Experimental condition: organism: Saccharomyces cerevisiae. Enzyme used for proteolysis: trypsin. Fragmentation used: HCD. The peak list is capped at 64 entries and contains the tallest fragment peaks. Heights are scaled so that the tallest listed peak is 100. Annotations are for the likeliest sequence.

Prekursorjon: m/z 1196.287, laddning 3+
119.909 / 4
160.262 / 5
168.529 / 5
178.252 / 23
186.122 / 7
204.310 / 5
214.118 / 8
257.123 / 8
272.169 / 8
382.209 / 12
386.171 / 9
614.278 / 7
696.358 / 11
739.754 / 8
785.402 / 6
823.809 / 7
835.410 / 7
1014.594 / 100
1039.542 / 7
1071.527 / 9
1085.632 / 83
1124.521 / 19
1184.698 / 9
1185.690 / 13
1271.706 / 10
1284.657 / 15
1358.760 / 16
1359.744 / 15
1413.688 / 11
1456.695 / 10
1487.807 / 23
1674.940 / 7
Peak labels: 1014.594 = y9, 1085.632 = y10 +A, 1184.698 = y11 +V, 1358.760 = y13 +SS, 1487.807 = y14 +E, 214.118 = b2 +NV, 1284.657 = b12, 1413.688 = b13 +E, 186.122 = a2, 257.123 = int(QQ), 382.209 = int(PGIN)
Suggested sequence: NVPGINSLNFDIEQQIMSVESSVAPSTIINTLR, fairly confident, 90%
Formula: C155H256N42O53S; Calculated monoisotopic mass: 3585.8349 Da; Share of listed intensity explained: 60%; Bonds covered: 8 of 32; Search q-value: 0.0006; Residues whose order the peaks leave open: N1-V2, P3-I12, Q14-V19, P25-R33